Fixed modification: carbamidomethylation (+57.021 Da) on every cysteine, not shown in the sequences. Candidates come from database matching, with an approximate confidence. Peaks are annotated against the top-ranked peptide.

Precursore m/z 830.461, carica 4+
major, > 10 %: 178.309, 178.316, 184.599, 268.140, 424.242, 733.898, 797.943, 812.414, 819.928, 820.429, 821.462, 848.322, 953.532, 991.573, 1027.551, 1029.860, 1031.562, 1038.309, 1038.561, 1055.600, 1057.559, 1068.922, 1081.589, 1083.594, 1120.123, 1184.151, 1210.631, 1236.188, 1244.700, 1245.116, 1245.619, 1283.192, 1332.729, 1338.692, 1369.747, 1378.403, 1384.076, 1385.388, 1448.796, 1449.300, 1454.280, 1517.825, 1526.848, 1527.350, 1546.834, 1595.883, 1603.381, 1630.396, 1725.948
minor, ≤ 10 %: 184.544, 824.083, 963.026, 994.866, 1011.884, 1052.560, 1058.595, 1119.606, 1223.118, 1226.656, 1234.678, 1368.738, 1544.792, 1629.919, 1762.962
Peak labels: 1603.381: y29++; 1725.948: z17; 991.573: z19++ +KK; 1055.600: z20++ +Q; 1120.123: z21++ +E; 1184.151: z22++ +Q; 1234.678: z23++ +T; 1448.796: z27++; 1526.848: z28++ +R; 268.140: c2 +(+42.01)-AH; 424.242: c3 +R; 953.532: c8; 1081.589: c9 +Q; 1210.631: c10 +E; 1338.692: c11 +Q; 733.898: c12++ +K; 797.943: c13++ +K; 1083.594: c18++; 1226.656: c21++ +AQS; 1283.192: c22++ +I; 1332.729: c23++ +V; 1517.825: c27++; 1068.922: c29+++ +GI; 1449.300: z27++ 13C; 1527.350: z28++ 13C
Candidate: (+42.01)-AHRFPALTQEQKKELSEIAQSIVANGKGIL
Est. probability: 0.99
Modifications: acetylation on the N-terminus
Chemical formula: C147H244N42O45
Explained intensity: 43%
Cleavages seen: 16 of 29
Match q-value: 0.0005
Protein match: Fructose-bisphosphate aldolase B (ALDOB, P05062)
Protein's organism: Homo sapiens
Neutral mass: 3317.815 Da
Order not fixed by the main ion series: F4-L7, E14-I18, A19-S21, A24-K27, G28-I29

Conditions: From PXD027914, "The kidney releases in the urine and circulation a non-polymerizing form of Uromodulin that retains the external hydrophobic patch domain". Biological source: Homo sapiens. Proteolysis: chymotrypsin. Fragmentation used: EThcD.